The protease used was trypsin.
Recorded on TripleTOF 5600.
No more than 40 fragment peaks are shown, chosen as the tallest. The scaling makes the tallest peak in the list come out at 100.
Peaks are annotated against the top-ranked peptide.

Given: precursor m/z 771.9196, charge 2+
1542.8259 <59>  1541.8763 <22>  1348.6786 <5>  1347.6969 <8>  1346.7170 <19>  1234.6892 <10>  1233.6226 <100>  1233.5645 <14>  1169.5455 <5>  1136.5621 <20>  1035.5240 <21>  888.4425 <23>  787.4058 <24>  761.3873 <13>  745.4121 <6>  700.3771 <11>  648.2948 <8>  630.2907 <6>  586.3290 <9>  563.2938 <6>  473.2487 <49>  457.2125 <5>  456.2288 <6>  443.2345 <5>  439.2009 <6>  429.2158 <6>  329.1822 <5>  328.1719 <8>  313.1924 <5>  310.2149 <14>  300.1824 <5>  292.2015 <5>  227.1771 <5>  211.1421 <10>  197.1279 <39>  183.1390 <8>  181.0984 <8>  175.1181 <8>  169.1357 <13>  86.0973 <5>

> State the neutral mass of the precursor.
1541.825 Da, which is the difference m/z − 1.00728 multiplied by 2.

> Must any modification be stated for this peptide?
No.

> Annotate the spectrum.
175.12 = y1, 473.25 = y4, 586.33 = y5, 700.38 = y6, 787.41 = y7, 888.44 = y8, 1035.52 = y9, 1136.56 = y10, 1233.62 = y11, 1346.72 = y12, 197.13 = b2, 310.21 = b3, 456.23 = y4-NH3, 292.20 = b3-H2O, 169.14 = a2, 1542.83 = prec, 211.14 = internal PL, 648.29 = internal PTFTSN, 86.10 = Imm-L/I

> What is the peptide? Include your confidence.
VPLPTFTSNIPSNR [99%]

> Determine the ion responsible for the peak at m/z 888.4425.
m/z 888.4425 is due to y8, that is, the last 8 residues (TSNIPSNR), charge 1+.

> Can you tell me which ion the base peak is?
At m/z 1233.6226: y11, corresponding to the last 11 residues (PTFTSNIPSNR), charge 1+.

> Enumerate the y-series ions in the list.
y1, y4, y5, y6, y7, y8, y9, y10, y11 and y12.

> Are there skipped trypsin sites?
Missed sites: 0.